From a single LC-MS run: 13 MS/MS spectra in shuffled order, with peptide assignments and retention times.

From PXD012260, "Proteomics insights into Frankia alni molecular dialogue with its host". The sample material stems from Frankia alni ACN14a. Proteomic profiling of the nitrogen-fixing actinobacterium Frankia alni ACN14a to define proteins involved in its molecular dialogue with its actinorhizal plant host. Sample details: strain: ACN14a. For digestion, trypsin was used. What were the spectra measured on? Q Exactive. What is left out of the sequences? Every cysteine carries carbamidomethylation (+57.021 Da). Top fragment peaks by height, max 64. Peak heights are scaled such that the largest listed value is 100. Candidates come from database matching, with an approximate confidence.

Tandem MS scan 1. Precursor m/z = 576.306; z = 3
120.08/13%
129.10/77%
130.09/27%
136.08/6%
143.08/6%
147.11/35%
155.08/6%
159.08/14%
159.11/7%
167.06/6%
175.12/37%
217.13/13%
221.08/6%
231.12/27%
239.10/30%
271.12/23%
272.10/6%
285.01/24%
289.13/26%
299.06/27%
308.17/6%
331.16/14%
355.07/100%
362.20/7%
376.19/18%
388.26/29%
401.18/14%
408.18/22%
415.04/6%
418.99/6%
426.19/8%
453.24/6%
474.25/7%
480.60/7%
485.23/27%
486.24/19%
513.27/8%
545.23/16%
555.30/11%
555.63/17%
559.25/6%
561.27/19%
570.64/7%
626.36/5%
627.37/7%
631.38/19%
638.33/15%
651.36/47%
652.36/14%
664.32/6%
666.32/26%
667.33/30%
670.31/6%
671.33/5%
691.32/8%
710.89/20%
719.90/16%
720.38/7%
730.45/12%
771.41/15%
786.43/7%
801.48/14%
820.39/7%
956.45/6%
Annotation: 129.10 -> y1-18; 651.36 -> y12(2+); 147.11 -> y1; 388.26 -> y4; 130.09 -> y1-17; 289.13 -> b2; 271.12 -> b2-18; 408.18 -> b3-18; 710.89 -> y13-18(2+); 631.38 -> y6; 719.90 -> y13(2+); 801.48 -> y8; 120.08 -> imm. F; 730.45 -> y7; 426.19 -> b3; 570.64 -> p-17(3+); 159.11 -> y3(2+); 272.10 -> b2-17; 670.31 -> b5
Candidates, best first:
* CKHPFQQAVKDAGIK (99%)
RT: 21.3 min

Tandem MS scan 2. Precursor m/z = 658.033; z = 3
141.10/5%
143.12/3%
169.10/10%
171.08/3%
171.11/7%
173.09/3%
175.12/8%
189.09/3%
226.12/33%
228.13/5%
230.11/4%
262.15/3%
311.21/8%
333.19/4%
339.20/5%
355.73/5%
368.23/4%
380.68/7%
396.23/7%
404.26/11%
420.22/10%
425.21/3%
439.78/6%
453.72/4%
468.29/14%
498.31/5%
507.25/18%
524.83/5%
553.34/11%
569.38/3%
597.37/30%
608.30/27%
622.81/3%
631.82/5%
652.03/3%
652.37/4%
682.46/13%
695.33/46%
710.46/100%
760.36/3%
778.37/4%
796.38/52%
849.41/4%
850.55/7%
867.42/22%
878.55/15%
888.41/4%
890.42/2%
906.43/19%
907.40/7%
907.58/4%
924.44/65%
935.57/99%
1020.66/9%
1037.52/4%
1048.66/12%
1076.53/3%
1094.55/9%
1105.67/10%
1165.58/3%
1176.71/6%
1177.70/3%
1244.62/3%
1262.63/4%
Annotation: 710.46 -> b6; 935.57 -> b9; 924.44 -> y10; 796.38 -> y8; 695.33 -> y7; 226.12 -> internal-PAG; 597.37 -> b5; 608.30 -> y6; 867.42 -> y9; 906.43 -> y10-18; 507.25 -> y5; 878.55 -> b8; 468.29 -> b9(2+); 682.46 -> a6; 1048.66 -> b10; 404.26 -> b7(2+); 553.34 -> b11(2+); 169.10 -> internal-PA; 1105.67 -> b11; 420.22 -> y4; 1094.55 -> y12; 1020.66 -> a10; 175.12 -> y1; 396.23 -> internal-PAGLG; 171.11 -> internal-GL; 850.55 -> a8; 439.78 -> b8(2+); 1176.71 -> b12; 339.20 -> internal-LPAG; 631.82 -> y14(2+); 524.83 -> b10(2+); 498.31 -> b4; 355.73 -> b6(2+); 141.10 -> internal-PA-28; 228.13 -> internal-GLG; 1262.63 -> y14; 652.37 -> p-18(3+) iso1; 849.41 -> y9-18; 230.11 -> internal-GAT; 778.37 -> y8-18; 1037.52 -> y11; 333.19 -> y3; 453.72 -> y10-18(2+); 143.12 -> internal-GL-28; 569.38 -> a5; 1165.58 -> y13; 622.81 -> y14-18(2+); 1076.53 -> y12-18; 262.15 -> y2; 171.08 -> internal-TS-18; 1244.62 -> y14-18; 425.21 -> y9-18(2+); 189.09 -> internal-TS; 173.09 -> internal-AT; 652.03 -> p-18(3+)
Candidates, best first:
* RLEVVLPAGLGATSTSSASR (99%)
RT: 45.9 min

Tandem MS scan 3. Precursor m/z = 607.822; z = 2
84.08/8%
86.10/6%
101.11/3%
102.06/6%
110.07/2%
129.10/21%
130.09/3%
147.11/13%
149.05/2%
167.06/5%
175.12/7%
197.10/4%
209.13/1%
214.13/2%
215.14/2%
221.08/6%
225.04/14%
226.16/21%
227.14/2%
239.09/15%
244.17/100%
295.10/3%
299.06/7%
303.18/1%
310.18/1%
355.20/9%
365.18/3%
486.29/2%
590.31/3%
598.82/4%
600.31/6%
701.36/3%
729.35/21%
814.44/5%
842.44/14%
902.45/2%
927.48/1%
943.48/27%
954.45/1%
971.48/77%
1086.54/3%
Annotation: 244.17 -> y2; 971.48 -> b9; 943.48 -> a9; 226.16 -> y2-18; 129.10 -> y1-18; 729.35 -> b7; 842.44 -> b8; 147.11 -> y1; 355.20 -> y3-18; 84.08 -> imm. K-17; 102.06 -> imm. E; 86.10 -> imm. L/I; 600.31 -> b6; 814.44 -> a8; 598.82 -> p-18(2+); 197.10 -> b2-17; 130.09 -> y1-17; 701.36 -> a7; 101.11 -> imm. K; 365.18 -> b7(2+); 214.13 -> b2; 902.45 -> y8; 486.29 -> y4; 227.14 -> y2-17; 954.45 -> b9-17
Candidates, best first:
* GRVGTEELEPK (99%)
RT: 18.5 min

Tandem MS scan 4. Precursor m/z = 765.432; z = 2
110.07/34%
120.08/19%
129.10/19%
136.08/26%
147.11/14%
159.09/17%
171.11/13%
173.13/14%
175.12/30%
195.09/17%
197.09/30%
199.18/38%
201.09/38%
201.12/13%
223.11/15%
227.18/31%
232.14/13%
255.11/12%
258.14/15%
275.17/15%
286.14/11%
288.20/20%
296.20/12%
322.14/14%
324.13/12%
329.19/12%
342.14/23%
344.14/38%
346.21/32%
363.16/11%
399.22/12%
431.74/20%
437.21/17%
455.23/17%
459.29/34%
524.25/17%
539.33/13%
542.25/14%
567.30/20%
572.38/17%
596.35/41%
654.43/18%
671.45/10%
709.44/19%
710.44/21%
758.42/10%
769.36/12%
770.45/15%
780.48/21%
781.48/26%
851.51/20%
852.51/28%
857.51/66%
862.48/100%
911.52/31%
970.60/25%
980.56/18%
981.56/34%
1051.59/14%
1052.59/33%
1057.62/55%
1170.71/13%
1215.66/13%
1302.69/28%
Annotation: 857.51 -> y8; 1057.62 -> y10; 459.29 -> y4; 346.21 -> y3; 970.60 -> y9; 342.14 -> b5-18; 129.10 -> y1-18; 455.23 -> b6-18; 572.38 -> y5; 275.17 -> y2; 258.14 -> y2-17; 542.25 -> b7-18; 147.11 -> y1; 1170.71 -> y11; 399.22 -> internal-IGEV; 255.11 -> b4-18; 286.14 -> internal-GEV; 671.45 -> y6
Candidates, best first:
* GGTGSLSIGEVILAQK (99%)
RT: 53.8 min

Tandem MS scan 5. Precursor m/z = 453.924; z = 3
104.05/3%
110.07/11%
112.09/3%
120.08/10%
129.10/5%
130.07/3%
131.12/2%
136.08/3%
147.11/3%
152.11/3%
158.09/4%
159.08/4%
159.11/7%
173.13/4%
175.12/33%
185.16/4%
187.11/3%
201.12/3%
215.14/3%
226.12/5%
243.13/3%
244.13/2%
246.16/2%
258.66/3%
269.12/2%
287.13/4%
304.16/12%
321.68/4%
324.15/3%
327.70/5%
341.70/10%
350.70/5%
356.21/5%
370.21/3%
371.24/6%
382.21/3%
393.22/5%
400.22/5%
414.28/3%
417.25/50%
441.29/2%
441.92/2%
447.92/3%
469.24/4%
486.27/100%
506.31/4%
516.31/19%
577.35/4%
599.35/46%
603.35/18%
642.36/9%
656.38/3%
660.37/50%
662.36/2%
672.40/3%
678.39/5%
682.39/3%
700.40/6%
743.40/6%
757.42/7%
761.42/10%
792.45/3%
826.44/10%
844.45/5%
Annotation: 486.27 -> b4; 417.25 -> y3; 660.37 -> y6; 599.35 -> b5; 175.12 -> y1; 516.31 -> y4; 603.35 -> y5; 304.16 -> y2; 761.42 -> y7; 826.44 -> b8-18; 341.70 -> b6-18(2+); 642.36 -> y6-18; 757.42 -> b7; 159.11 -> internal-SV-28; 371.24 -> b3; 743.40 -> y7-18; 700.40 -> b6; 400.22 -> y3-17; 226.12 -> internal-GSV-18; 350.70 -> b6(2+); 844.45 -> b8; 287.13 -> y2-17; 159.08 -> internal-TG; 158.09 -> y1-17; 321.68 -> y6-18(2+); 469.24 -> b4-17; 370.21 -> b7-18(2+); 243.13 -> internal-LE; 215.14 -> internal-TL; 447.92 -> p-18(3+); 187.11 -> internal-SV; 682.39 -> b6-18; 672.40 -> a6; 258.66 -> y4(2+); 112.09 -> imm. R-17; 244.13 -> internal-GSV
Candidates, best first:
* RTLDLTGSVLER (99%)
Another precursor seems to contribute: HWEKVTALFAR (3+, m/z 453.25): 246.16 -> y2; 324.15 -> b2; 393.22 -> y3; 506.31 -> y4; 577.35 -> y5; 678.39 -> y6
RT: 38.8 min

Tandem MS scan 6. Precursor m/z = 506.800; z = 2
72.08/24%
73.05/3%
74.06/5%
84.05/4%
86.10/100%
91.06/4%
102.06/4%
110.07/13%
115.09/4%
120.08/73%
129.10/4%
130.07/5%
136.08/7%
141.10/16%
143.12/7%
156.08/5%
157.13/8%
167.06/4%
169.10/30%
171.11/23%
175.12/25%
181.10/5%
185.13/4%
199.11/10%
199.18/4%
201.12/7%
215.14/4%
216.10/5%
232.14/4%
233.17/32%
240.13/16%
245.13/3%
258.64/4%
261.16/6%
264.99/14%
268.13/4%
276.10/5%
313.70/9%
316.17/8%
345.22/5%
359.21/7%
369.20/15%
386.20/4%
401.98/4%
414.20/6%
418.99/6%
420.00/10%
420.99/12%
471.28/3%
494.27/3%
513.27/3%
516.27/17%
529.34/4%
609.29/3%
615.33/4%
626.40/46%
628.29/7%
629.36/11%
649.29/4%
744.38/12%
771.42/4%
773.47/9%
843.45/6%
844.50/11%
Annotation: 86.10 -> imm. L/I; 120.08 -> imm. F; 626.40 -> y6; 169.10 -> b2; 175.12 -> y1; 171.11 -> internal-LG; 240.13 -> b3; 141.10 -> a2; 844.50 -> y8; 773.47 -> y7; 313.70 -> y6(2+); 157.13 -> internal-LA-28; 316.17 -> internal-PAF; 143.12 -> internal-LG-28; 345.22 -> y3; 185.13 -> internal-LA; 232.14 -> y2; 529.34 -> y5; 471.28 -> y9(2+); 245.13 -> internal-FP
Candidates, best first:
* APAFPLALGR (99%)
Another precursor seems to contribute: LFPTSGAVDLFGHR (3+, m/z 506.27): 261.16 -> b2; 369.20 -> y3; 516.27 -> y4; 744.38 -> y6; 843.45 -> y7
RT: 51.8 min

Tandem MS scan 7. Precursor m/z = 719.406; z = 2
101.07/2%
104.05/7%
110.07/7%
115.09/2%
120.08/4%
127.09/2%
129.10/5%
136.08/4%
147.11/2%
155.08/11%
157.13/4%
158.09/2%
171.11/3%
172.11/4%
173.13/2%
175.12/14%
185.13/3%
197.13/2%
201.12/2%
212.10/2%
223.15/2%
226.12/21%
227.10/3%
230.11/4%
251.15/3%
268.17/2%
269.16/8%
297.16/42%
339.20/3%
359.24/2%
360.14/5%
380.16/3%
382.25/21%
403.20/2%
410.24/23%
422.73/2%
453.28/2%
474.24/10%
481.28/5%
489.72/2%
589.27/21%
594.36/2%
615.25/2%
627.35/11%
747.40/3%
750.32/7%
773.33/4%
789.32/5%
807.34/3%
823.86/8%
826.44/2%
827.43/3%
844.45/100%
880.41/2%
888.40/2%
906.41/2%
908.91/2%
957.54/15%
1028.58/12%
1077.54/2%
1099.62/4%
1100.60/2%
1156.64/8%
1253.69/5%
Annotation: 844.45 -> y8; 297.16 -> internal-APGA; 410.24 -> b5; 382.25 -> a5; 226.12 -> internal-APG; 957.54 -> y9; 175.12 -> y1; 1028.58 -> y10; 155.08 -> internal-PG; 627.35 -> y13(2+); 1156.64 -> y12; 481.28 -> b6; 1253.69 -> y13; 1099.62 -> y11; 157.13 -> a2; 185.13 -> b2; 747.40 -> y7; 339.20 -> b4; 827.43 -> y8-17; 594.36 -> b7; 453.28 -> a6; 422.73 -> y8(2+); 826.44 -> y8-18; 359.24 -> y3; 127.09 -> internal-PG-28; 158.09 -> y1-17
Candidates, best first:
* LAPGAALPSTAELAR (99%)
RT: 43.6 min

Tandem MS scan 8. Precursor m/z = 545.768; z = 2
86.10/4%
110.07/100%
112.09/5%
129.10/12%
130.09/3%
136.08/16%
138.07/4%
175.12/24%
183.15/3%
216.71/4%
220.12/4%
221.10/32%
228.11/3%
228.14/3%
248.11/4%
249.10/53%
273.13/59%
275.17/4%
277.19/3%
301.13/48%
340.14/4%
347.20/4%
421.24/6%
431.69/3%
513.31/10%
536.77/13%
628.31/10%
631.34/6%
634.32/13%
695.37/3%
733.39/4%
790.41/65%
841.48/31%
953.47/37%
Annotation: 110.07 -> imm. H; 790.41 -> y8; 273.13 -> a2; 301.13 -> b2; 953.47 -> y9; 175.12 -> y1; 136.08 -> imm. Y; 634.32 -> y6; 536.77 -> p-18(2+); 112.09 -> imm. R-17; 340.14 -> b3-18; 347.20 -> y3; 733.39 -> y7; 228.14 -> internal-GVA
Candidates, best first:
* HYGVASETAR (99%)
RT: 11.4 min

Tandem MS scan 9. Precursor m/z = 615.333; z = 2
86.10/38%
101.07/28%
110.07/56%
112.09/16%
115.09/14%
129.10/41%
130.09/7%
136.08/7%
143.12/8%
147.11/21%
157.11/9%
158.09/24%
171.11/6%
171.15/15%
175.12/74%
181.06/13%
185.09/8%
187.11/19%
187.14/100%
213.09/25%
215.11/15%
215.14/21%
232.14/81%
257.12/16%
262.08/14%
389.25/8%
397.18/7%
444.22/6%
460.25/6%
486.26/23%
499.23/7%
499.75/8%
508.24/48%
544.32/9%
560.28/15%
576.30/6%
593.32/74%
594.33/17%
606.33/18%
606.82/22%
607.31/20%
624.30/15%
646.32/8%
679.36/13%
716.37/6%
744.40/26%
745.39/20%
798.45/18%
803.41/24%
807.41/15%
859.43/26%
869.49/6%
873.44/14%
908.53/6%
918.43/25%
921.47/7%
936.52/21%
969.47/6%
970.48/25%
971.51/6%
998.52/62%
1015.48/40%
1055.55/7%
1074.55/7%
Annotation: 187.14 -> a2; 232.14 -> y2; 175.12 -> y1; 998.52 -> b9; 86.10 -> imm. L/I; 101.07 -> imm. Q; 859.43 -> y8; 744.40 -> y7; 158.09 -> y1-17; 486.26 -> b4; 606.82 -> p-17(2+); 215.14 -> b2; 606.33 -> p-18(2+); 798.45 -> b7; 112.09 -> imm. R-17; 215.11 -> y2-17; 560.28 -> y5; 157.11 -> y1-18; 1055.55 -> b10; 869.49 -> b8
Candidates, best first:
* TLRDALQAEGR (99%)
Another precursor seems to contribute: TLPDSGDQLQR (2+, m/z 615.31): 544.32 -> y4; 716.37 -> y6; 918.43 -> y8; 1015.48 -> y9
RT: 25.2 min

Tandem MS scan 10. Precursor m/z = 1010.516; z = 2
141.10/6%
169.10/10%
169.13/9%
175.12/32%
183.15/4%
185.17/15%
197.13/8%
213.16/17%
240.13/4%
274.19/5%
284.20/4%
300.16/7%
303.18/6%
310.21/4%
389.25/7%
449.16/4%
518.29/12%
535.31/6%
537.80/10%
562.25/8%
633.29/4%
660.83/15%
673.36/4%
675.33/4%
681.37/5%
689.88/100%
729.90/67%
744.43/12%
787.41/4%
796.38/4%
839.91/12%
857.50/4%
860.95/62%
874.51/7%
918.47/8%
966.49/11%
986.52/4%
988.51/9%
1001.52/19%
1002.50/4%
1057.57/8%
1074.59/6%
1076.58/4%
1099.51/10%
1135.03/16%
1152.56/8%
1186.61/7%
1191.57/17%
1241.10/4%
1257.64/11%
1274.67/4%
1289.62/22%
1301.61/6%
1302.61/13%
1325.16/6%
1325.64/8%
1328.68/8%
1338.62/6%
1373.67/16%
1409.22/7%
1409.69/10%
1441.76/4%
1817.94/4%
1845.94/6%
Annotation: 729.90 -> y13(2+); 860.95 -> y15(2+); 175.12 -> y1; 1001.52 -> p-18(2+); 518.29 -> y4; 1257.64 -> y11-17; 537.80 -> y9(2+); 918.47 -> y16(2+); 1328.68 -> y12-17; 1057.57 -> y9-17; 562.25 -> b5; 300.16 -> b3; 1186.61 -> y10-17; 389.25 -> y3; 874.51 -> y7; 1845.94 -> b17; 1074.59 -> y9; 787.41 -> y14(2+); 673.36 -> y12(2+); 986.52 -> y8-17; 1441.76 -> y13-17; 675.33 -> b6; 449.16 -> internal-ADFD; 1274.67 -> y11
Candidates, best first:
* LADFDLAAEAESLRETIR (90%)
Another precursor seems to contribute: LVAPAPVLAASERPFGDADADAVYDTLER (3+, m/z 1010.51): 213.16 -> b2; 284.20 -> b3; 796.38 -> y6; 966.49 -> y8; 1152.56 -> y10; 1338.62 -> y12
RT: 55.9 min

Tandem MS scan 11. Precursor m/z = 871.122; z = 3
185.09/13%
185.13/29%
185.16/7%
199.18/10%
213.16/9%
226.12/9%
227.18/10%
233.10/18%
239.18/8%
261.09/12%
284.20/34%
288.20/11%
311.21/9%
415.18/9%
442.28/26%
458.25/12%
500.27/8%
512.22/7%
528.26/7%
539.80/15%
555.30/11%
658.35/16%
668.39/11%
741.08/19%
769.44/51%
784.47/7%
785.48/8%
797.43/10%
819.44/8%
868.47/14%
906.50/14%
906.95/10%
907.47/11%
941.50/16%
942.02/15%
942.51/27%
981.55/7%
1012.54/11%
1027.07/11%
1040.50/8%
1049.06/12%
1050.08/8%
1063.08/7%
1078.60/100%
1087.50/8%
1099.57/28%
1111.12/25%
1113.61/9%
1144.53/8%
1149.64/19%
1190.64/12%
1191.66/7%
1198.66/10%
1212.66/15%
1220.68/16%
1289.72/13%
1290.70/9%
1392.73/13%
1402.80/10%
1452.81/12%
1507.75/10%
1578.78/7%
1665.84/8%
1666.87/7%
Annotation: 1078.60 -> y10; 284.20 -> b3; 185.13 -> b2; 1149.64 -> y11; 1220.68 -> y12; 539.80 -> y10(2+); 868.47 -> y8; 1392.73 -> y14; 668.39 -> y6; 555.30 -> y5; 906.95 -> y18(2+); 1507.75 -> y15; 797.43 -> y7; 1665.84 -> y17; 1578.78 -> y16; 981.55 -> y9
Candidates, best first:
* ALVVTESVFSADGDAAPLAELHATAR (90%)
RT: 54.6 min

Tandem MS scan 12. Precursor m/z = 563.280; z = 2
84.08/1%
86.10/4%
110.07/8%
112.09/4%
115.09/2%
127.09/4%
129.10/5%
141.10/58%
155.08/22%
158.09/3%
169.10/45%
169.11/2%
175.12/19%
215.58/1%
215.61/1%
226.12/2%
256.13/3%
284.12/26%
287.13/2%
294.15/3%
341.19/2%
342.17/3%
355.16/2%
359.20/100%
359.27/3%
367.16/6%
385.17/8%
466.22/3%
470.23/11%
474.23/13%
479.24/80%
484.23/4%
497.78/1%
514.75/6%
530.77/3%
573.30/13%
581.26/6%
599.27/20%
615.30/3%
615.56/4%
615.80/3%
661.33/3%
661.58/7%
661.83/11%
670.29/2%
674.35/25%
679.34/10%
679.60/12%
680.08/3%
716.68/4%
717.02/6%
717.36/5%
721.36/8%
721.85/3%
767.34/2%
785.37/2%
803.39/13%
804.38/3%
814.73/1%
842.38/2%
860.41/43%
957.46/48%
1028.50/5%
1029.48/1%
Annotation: 359.20 -> y3; 479.24 -> y9(2+); 141.10 -> a2; 957.46 -> y9; 169.10 -> b2; 860.41 -> y8; 284.12 -> internal-PGE; 674.35 -> y6; 155.08 -> internal-PG; 599.27 -> internal-PGETVD; 175.12 -> y1; 803.39 -> y7; 474.23 -> y4; 573.30 -> y5; 470.23 -> y9-18(2+); 385.17 -> internal-PGET; 514.75 -> y10(2+); 1028.50 -> y10; 112.09 -> imm. R-17; 127.09 -> internal-PG-28; 158.09 -> y1-17; 226.12 -> internal-APG; 355.16 -> internal-APGE; 341.19 -> y3-18
Candidates, best first:
* PAPGETVDPSR (99%)
RT: 17.9 min

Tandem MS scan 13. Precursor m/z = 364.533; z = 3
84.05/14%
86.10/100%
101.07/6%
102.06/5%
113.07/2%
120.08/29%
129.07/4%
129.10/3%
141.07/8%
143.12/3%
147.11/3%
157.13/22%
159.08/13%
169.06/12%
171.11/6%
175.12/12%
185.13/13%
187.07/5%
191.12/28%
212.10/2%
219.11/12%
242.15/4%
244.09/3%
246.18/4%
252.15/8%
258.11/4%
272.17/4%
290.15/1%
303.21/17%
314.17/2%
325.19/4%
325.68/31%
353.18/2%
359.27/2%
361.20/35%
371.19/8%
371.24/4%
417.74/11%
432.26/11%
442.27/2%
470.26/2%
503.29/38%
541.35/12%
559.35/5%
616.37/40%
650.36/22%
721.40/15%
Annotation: 86.10 -> imm. L/I; 503.29 -> y4; 361.20 -> y6(2+); 325.68 -> y5(2+); 120.08 -> imm. F; 191.12 -> internal-AF-28; 157.13 -> internal-AL-28; 650.36 -> y5; 303.21 -> y2; 721.40 -> y6; 84.05 -> imm. E-18; 185.13 -> internal-AL; 159.08 -> a2; 219.11 -> internal-AF; 175.12 -> y1; 169.06 -> b2-18; 417.74 -> y7(2+); 432.26 -> y3; 371.19 -> b4; 252.15 -> y4(2+); 101.07 -> internal-GA-28; 102.06 -> a1; 187.07 -> b2; 129.07 -> internal-GA; 258.11 -> b3; 353.18 -> b4-18; 290.15 -> internal-AFA
Candidates, best first:
* EGALAFAEKR (99%)
Another precursor seems to contribute: IGAELVK (2+, m/z 365.23): 147.11 -> y1; 171.11 -> b2; 242.15 -> b3; 246.18 -> y2; 359.27 -> y3; 559.35 -> y5; 616.37 -> y6
RT: 26.1 min